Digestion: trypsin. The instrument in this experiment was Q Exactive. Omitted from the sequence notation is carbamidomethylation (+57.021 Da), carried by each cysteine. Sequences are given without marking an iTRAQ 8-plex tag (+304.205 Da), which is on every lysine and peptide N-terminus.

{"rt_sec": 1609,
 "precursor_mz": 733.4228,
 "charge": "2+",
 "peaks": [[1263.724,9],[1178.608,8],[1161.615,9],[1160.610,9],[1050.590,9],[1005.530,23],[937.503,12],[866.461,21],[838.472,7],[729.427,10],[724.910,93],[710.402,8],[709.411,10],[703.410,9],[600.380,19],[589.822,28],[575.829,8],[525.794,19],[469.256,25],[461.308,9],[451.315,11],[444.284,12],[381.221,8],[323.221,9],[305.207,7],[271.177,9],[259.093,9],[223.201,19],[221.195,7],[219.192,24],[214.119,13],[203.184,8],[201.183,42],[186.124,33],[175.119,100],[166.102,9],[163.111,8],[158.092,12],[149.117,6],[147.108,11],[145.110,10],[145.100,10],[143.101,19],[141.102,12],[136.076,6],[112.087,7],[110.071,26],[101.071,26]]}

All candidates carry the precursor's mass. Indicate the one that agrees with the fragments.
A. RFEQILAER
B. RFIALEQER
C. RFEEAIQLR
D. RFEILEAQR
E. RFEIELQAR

It is C, RFEEAIQLR. The b and y ion matches total 4 for A, 3 for B, 11 for C, 4 for D and 4 for E.

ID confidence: 99%
Fragment matches: 175.12 [y1] | 600.38 [y5] | 729.43 [y6] | 1005.53 [y8] | 461.31 [b1] | 866.46 [b4] | 937.50 [b5] | 469.26 [b5++] | 1050.59 [b6] | 525.79 [b6++] | 589.82 [b7++] | 158.09 [y1-NH3] | 271.18 [y2-NH3] | 1161.62 [b7-NH3] | 838.47 [a4] | 724.91 [precursor-NH3++] | 259.09 [int. EE] | 101.07 [imm. Q] | 112.09 [imm. R-NH3]